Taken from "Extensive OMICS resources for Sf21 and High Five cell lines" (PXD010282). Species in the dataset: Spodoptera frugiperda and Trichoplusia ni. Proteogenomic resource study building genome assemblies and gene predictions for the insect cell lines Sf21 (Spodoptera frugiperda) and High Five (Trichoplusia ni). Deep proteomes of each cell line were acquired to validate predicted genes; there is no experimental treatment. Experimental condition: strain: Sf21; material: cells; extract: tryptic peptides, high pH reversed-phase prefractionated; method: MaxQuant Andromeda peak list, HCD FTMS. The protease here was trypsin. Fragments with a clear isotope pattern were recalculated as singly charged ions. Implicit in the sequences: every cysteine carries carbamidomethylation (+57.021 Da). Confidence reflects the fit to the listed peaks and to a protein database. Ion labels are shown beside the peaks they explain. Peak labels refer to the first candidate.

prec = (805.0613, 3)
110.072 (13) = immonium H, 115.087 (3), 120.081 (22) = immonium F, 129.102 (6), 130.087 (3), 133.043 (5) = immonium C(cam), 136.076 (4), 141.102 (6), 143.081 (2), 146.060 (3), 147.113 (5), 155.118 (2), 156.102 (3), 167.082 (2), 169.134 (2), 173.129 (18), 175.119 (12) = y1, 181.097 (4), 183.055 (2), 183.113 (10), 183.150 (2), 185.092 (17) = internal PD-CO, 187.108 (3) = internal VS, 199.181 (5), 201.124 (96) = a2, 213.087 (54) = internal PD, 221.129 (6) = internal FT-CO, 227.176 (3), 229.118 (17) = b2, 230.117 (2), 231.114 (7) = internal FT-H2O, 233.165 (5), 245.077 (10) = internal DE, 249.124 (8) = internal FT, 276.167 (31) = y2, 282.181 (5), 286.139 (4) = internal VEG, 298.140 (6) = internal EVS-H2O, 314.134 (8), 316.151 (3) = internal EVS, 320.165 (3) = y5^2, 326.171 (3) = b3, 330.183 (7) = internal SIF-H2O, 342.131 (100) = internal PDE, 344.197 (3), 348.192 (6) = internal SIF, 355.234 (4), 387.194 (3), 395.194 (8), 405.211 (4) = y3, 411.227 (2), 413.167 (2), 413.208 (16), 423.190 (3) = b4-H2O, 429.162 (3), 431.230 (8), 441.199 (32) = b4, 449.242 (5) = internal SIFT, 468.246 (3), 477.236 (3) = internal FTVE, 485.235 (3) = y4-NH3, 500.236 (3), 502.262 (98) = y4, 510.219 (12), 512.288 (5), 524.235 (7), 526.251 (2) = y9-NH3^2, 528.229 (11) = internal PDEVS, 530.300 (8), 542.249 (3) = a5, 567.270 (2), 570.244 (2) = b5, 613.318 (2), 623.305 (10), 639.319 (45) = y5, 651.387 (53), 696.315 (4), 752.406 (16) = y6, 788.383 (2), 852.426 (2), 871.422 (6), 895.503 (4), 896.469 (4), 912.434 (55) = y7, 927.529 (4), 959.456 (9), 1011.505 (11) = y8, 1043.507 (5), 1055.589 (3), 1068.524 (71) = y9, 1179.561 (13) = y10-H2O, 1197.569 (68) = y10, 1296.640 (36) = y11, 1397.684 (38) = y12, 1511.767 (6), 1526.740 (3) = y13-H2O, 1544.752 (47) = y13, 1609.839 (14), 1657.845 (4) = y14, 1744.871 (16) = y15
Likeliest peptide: DLPDEVSIFTVEGVCLHPETR (very strong, 99%)
Mods: only the fixed ones | Chemical formula: C105H165N27O36S | Share of listed intensity explained: 76% | Backbone bonds with an ion: 19 of 20 | Residues whose order the peaks leave open: D1-L2